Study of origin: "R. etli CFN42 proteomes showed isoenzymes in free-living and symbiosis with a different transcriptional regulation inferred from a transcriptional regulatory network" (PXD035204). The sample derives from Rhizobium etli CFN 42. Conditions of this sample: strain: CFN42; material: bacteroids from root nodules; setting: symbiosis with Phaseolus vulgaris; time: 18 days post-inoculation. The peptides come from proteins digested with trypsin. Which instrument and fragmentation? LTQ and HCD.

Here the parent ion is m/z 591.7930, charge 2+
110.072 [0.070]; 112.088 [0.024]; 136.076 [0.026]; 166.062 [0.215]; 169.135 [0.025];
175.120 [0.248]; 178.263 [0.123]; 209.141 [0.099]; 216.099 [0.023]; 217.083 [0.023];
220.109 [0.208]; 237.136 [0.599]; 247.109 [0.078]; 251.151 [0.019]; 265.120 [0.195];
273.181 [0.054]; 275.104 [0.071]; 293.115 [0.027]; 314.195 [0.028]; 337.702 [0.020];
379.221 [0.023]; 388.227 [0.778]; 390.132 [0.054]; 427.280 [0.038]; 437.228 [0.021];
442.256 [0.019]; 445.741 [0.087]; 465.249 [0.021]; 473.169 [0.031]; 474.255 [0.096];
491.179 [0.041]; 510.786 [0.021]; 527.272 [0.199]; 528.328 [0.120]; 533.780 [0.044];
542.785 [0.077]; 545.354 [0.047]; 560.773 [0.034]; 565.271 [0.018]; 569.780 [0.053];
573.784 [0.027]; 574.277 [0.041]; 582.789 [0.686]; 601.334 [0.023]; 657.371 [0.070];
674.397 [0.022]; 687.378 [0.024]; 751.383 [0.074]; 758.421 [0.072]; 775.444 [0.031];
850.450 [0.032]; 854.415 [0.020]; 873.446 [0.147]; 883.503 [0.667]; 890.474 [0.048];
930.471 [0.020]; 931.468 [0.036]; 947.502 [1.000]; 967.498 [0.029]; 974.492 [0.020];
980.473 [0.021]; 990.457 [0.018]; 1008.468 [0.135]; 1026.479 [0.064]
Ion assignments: y6^2+ = 388.227, parent-H2O^2+ = 582.789, y1 = 175.120, y8^2+ = 527.272, a2 = 265.120, y7-NH3 = 873.446, b8 = 1008.468, y4-NH3 = 528.328, y7^2+ = 445.741, y6-NH3 = 758.421, b2-H2O = 275.104, y5-NH3 = 657.371, y4^2+ = 273.181, b3-H2O = 390.132, y7 = 890.474, y4 = 545.354, b4-H2O = 491.179, y3-NH3 = 427.280, y6 = 775.444, y2-NH3 = 314.195, b2 = 293.115, imm(Y) = 136.076, imm(R-NH3) = 112.088, int(DT) = 217.083, y6-H2O^2+ = 379.221, y5 = 674.397, y7-NH3^2+ = 437.228, a8 = 980.473, y5^2+ = 337.702, b8-H2O = 990.457
Ranked matches:
1. EYDTETLRR (very high)
PTMs: none; Calculated monoisotopic mass: 1181.5677 Da; Bond coverage: 6 of 8; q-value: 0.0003; Measured neutral mass: 1181.571 Da; Order taken from the database: T6-R8